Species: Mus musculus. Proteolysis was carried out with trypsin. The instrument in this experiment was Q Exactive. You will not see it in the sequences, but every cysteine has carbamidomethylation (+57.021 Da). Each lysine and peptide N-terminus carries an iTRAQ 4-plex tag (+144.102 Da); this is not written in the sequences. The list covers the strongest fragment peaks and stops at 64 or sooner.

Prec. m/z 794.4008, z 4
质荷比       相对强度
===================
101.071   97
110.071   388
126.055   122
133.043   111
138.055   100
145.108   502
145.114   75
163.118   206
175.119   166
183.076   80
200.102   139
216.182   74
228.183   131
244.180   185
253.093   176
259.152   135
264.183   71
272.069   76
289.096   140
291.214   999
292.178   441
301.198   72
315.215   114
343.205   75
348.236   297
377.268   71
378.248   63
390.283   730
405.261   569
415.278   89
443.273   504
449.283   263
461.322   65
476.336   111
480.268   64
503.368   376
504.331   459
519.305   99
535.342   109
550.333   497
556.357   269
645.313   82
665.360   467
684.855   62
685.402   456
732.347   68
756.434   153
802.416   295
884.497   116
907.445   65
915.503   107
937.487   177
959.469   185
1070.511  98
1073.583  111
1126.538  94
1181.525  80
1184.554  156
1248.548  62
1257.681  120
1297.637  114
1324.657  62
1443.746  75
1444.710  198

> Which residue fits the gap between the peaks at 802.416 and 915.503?
The residue matching the gap of 113.087 is leucine or isoleucine (L/I), residue mass 113.084.

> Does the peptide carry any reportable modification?
Modifications to report: none.

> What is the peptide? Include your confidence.
VAQLEAQCQEPCKDSVQIHDTTGK
Estimated confidence: almost certain
Other contenders: none in contention

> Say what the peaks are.
ion	m/z
y1	291.214
y2	348.236
y3	449.283
y4	550.333
y5	665.360
y6	802.416
y7	915.503
y14^2	937.487
b1	244.180
b2	315.215
b3	443.273
b4	556.357
b5	685.402
b6	756.434
b7	884.497
b13-NH3^2	907.445
a1	216.182
a3	415.278
int. AQ	200.102
int. HD	253.093
int. QC	289.096
int. PCKD	645.313
int. PCKDS	732.347
immonium Q	101.071
immonium H	110.071
immonium C(cam)	133.043
tag ion	145.108

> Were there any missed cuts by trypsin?
Missed after K13; count 1.

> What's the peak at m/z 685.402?
You are looking at b5 at m/z 685.402, which corresponds to the first 5 residues (VAQLE), charge 1+.

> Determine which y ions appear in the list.
y1, y2, y3, y4, y5, y6, y7 and y14.